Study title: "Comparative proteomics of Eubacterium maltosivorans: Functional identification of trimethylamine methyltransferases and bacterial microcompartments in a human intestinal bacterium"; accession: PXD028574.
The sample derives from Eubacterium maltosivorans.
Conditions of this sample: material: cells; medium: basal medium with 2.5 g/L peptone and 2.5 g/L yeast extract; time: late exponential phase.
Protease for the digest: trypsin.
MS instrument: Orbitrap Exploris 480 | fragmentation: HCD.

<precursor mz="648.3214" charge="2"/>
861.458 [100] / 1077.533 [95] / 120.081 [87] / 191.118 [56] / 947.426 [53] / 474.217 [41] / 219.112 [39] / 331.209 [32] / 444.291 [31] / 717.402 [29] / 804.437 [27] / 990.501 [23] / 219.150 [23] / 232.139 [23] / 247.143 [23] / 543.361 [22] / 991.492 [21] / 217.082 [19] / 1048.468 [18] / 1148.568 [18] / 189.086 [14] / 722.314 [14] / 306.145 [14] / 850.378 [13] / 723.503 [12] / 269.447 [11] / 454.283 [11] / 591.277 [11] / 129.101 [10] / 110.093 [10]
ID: FASEGSC(pam)VIVGR
Probability: 90%
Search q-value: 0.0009 | Species: Eubacterium maltosivorans | Neutral mass: 1294.628 Da
Peak labels: y(8) (861.46), y(10) (1077.53), F immonium (120.08), a(2) (191.12), b(9)-H2O (947.43), b(2) (219.11), y(3) (331.21), y(4) (444.29), y(6) (717.40), y(7) (804.44), y(9) (990.50), y(2) (232.14), y(5) (543.36), int. SE (217.08), y(11) (1148.57), int. SE-CO (189.09), b(3) (306.15)